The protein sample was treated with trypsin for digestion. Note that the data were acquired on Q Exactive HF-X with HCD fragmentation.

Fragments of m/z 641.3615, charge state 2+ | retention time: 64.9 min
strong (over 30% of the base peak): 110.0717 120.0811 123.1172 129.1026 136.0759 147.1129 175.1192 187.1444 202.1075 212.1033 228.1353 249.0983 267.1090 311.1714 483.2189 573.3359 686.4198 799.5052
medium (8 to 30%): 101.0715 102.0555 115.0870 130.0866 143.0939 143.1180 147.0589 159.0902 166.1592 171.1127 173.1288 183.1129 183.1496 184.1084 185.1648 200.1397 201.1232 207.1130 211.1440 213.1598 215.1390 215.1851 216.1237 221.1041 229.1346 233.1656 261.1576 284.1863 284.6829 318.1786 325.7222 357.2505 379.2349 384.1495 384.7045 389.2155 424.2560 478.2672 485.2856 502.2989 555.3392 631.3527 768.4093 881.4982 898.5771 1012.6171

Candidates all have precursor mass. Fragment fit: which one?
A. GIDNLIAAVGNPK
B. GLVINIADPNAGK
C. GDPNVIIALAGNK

Answer: C

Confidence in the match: very strong, 99%
Peak annotations: PNV internal at 311.1714, y8 at 799.5052, y7 at 686.4198, y1-H2O at 129.1026, y6 at 573.3359, y1 at 147.1129, b5 at 483.2189, y11++ at 555.3392, y4 at 389.2155, y3 at 318.1786, y9 at 898.5771, y5 at 502.2989, y1-NH3 at 130.0866, PNVI internal at 424.2560, y2 at 261.1576, y10 at 1012.6171, b4 at 384.1495